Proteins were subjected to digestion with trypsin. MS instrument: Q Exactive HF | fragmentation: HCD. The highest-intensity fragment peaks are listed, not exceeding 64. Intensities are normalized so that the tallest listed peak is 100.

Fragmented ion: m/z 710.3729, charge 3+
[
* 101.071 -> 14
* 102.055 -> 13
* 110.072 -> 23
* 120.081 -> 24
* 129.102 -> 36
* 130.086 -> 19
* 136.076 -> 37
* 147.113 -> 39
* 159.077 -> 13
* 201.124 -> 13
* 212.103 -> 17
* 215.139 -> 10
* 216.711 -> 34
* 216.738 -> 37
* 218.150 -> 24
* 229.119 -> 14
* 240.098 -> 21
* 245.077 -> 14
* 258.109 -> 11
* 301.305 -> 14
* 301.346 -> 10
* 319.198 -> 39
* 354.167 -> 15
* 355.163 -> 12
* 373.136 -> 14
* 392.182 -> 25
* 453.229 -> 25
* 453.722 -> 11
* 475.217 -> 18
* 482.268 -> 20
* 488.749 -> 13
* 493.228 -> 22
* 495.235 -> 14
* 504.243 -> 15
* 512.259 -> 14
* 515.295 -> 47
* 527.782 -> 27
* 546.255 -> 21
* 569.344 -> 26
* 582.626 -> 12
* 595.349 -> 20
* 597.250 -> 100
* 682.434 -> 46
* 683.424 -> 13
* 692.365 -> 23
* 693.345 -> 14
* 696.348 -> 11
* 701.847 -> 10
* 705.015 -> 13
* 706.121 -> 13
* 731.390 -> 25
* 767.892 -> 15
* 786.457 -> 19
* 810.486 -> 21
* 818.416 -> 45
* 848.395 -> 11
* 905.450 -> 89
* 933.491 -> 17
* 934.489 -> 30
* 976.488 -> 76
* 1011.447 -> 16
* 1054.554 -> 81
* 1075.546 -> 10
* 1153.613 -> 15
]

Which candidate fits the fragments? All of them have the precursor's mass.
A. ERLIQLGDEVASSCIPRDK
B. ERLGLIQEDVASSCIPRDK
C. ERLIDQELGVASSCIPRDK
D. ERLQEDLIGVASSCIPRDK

B, which is ERLGLIQEDVASSCIPRDK. The matched b and y ions number 14 for A, 16 for B, 13 for C and 13 for D.

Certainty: confident
Fragment assignments: 101.07: imm. Q, 102.06: a1, 129.10: y1-H2O, 130.09: y1-NH3, 147.11: y1, 159.08: internal-AS, 240.10: internal-QE-H2O, 245.08: internal-ED, 258.11: internal-QE, 373.14: internal-QED, 453.23: y8^2, 488.75: y9^2, 515.30: y4, 527.78: b9^2, 569.34: b5, 682.43: b6, 731.39: y6, 810.49: b7, 818.42: y7, 905.45: y8, 934.49: b17^2, 976.49: y9, 1054.55: b9, 1075.55: y10, 1153.61: b10